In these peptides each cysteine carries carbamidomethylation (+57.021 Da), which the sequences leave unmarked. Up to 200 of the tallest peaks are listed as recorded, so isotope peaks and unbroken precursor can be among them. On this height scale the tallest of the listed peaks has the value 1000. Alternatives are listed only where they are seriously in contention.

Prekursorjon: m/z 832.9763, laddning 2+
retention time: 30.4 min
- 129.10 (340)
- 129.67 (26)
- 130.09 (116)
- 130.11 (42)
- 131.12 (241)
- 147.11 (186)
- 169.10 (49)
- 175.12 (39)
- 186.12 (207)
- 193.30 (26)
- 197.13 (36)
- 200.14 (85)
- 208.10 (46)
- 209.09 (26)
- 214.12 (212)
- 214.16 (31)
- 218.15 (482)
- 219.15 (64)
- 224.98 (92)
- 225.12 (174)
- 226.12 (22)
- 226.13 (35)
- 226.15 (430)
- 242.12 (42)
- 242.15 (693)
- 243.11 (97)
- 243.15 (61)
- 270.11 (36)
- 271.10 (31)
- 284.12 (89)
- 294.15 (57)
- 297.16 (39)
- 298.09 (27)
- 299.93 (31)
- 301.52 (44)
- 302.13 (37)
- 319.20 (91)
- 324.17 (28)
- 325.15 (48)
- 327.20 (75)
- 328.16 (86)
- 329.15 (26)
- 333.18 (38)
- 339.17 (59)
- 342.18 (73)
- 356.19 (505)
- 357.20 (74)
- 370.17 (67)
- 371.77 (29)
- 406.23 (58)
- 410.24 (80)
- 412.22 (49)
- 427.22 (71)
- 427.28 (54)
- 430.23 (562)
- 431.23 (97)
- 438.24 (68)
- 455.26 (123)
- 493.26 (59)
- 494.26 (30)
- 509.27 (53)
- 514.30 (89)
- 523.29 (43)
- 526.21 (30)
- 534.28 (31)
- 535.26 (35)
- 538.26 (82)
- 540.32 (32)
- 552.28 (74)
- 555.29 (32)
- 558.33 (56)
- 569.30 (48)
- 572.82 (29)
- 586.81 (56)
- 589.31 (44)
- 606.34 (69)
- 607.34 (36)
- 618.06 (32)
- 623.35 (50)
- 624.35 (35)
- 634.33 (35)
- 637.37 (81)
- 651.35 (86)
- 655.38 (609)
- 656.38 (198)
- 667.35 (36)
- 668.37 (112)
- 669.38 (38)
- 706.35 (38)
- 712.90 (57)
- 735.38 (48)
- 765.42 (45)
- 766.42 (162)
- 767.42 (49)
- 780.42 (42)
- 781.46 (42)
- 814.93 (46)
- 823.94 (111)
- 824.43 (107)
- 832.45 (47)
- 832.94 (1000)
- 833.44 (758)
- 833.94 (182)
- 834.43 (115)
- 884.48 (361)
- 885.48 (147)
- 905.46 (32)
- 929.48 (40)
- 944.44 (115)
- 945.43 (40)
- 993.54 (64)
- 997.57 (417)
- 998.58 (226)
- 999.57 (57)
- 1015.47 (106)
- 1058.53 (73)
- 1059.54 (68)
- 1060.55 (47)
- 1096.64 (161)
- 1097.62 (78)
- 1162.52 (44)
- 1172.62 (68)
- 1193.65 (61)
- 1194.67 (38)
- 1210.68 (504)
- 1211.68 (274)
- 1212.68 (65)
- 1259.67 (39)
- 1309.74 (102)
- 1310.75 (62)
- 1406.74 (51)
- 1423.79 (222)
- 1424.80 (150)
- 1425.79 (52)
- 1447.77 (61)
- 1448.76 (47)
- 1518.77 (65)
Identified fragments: y(1) at 147.11; y(2) at 218.15; y(3) at 333.18; y(4) at 430.23; y(5) at 558.33; y(6) at 655.38; y(8) at 884.48; y(9) at 997.57; y(10) at 1096.64; y(11) at 1210.68; y(12) at 1309.74; y(13) at 1423.79; b(2) at 242.15; b(3) at 356.19; b(4) at 455.26; b(5) at 569.30; b(6) at 668.37; b(7) at 781.46; y(1)-H2O at 129.10; y(1)-NH3 at 130.09; y(2)-H2O at 200.14; y(4)-H2O at 412.22; y(5)-H2O at 540.32; y(6)-H2O at 637.37; y(7)-H2O at 765.42; y(11)-NH3 at 1193.65; b(2)-NH3 at 225.12; b(3)-NH3 at 339.17; b(4)-NH3 at 438.24; b(5)-NH3 at 552.28; b(6)-NH3 at 651.35; b(9)-NH3 at 993.54; a(2) at 214.16; internal NV-CO at 186.12; internal NV at 214.12; internal QP at 226.12; internal PK at 226.15; internal QN at 243.11; internal PDA at 284.12; internal NVI at 327.20; internal NVN at 328.16; internal QNV at 342.18; internal PKPDA at 509.27; y(1)-H2O+i at 130.11; y(2)+i at 219.15; b(2)-NH3+i at 226.13; b(2)+i at 243.15; b(3)+i at 357.20; y(4)+i at 431.23; y(6)+i at 656.38; b(6)+i at 669.38; y(8)+i at 885.48; y(11)+i at 1211.68; y(11)+2i at 1212.68; y(13)+i at 1424.80
What it could be: {"LQNVNVITQPKPDAK": "very high"}
Mods: none
Matched intensity: 59%
Backbone bonds with an ion: 12 of 14
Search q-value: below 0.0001
Stretches of unproven order: L1-Q2, T8-Q9
Likely also present: LKDRDMGIELSSTAK [z=2] - y(3) at 319.20; y(4) at 406.23; y(5) at 493.26; b(9) at 1058.53

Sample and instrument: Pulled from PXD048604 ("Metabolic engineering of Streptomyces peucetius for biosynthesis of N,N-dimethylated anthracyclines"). The sample is from Streptomyces peucetius subsp. caesius. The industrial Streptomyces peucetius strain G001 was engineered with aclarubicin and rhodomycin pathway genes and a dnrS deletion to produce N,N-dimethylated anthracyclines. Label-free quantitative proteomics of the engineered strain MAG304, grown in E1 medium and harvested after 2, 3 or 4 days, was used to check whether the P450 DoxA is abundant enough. Proteins were subjected to digestion with trypsin. The instrument was Q Exactive HF, and the fragmentation method was HCD.